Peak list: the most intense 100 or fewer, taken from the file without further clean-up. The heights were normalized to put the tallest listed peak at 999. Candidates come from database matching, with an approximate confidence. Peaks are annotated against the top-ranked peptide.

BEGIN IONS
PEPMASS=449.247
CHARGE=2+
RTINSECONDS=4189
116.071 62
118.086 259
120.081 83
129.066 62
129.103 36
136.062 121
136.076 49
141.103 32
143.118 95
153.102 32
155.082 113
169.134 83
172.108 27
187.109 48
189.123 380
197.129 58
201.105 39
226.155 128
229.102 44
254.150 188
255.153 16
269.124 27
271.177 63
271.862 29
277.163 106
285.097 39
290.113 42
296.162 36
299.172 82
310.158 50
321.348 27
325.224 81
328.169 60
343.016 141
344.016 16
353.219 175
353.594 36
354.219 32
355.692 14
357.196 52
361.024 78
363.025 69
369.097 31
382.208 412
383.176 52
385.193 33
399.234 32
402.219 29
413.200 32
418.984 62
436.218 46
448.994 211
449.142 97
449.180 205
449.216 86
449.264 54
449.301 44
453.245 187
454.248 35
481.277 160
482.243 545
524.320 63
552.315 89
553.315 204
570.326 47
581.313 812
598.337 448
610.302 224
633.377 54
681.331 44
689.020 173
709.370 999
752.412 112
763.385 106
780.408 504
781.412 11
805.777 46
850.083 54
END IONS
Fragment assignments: [(118.086, "y1"), (155.082, "PG internal"), (169.134, "a2"), (189.123, "y2"), (197.129, "b2"), (201.105, "PM-CO internal"), (229.102, "PM internal"), (254.150, "PGV internal"), (255.153, "PGV internal M+1"), (299.172, "y3-H2O"), (310.158, "b3-H2O"), (328.169, "b3"), (382.208, "PGVQ internal"), (383.176, "PMPG internal"), (385.193, "MPGV internal"), (453.245, "PGVQA internal"), (454.248, "a5"), (482.243, "b5"), (553.315, "a6"), (570.326, "y6"), (581.313, "b6"), (610.302, "PMPGVQ internal"), (709.370, "b7"), (752.412, "a8"), (763.385, "b8-NH3"), (780.408, "b8"), (781.412, "b8 M+1")]
Top candidate: VPMPGVQAV, 99%
Formula: C40H68N10O11S
Theoretical neutral mass: 896.4790 Da
Share of listed intensity explained: 59%
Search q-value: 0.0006
From protein: LHFPL tetraspan subfamily member 7 protein (LHFPL7, Q6ICI0)
Protein positions: 104-112
Species: Homo sapiens

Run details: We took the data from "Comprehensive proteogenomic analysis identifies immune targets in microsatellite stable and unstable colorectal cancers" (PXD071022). The sample was prepared from Homo sapiens. Sample details: material: primary tumor tissue (colon); clinical group: colorectal adenocarcinoma; extract: HLA class I peptides (W6/32 immunoprecipitation). These peptides were analyzed without prior protease digestion. The spectra were recorded on Orbitrap Ascend.